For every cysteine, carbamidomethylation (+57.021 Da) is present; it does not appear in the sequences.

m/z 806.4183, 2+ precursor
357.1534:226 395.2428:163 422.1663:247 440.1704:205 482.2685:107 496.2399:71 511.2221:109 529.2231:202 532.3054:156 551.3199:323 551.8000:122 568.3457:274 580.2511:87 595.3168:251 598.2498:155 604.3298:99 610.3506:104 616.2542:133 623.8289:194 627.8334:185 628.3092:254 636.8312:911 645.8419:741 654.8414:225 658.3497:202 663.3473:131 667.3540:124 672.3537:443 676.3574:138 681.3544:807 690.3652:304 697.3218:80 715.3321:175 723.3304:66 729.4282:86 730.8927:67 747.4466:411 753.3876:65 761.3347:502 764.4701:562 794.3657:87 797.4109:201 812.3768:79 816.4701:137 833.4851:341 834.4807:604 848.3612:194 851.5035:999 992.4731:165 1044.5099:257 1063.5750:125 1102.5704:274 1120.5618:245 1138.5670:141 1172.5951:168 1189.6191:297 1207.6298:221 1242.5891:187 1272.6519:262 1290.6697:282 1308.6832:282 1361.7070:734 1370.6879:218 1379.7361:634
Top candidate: QLKPTPVSPDGSTAVD (0.99)
Modifications: none | Calculated monoisotopic mass: 1610.8152 Da
Fragment assignments:
ion	m/z
int PVSPD	496.24
b5-NH3	551.32
b11-H2O++	551.80
b5	568.35
b12-H2O++	595.32
b12++	604.33
b13-H2O++	645.84
b13++	654.84
b14-H2O++	681.35
b14++	690.37
b15-H2O++	730.89
b7-NH3	747.45
y8	761.33
b7	764.47
precursor-H2O++	797.41
b8-H2O	833.49
b8-NH3	834.48
y9	848.36
b8	851.50
b10	1063.58
b12-H2O	1189.62
b12	1207.63
y13	1242.59
b13-H2O	1290.67
b13	1308.68
b14-H2O	1361.71
y14	1370.69
b14	1379.74

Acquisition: Taxonomy: Arabidopsis thaliana. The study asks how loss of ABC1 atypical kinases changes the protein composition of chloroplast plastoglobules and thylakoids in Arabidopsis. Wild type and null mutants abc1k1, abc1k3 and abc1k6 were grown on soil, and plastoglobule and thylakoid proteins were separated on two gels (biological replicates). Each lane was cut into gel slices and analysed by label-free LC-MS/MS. Digestion was done with trypsin. What were the spectra measured on? Q Exactive.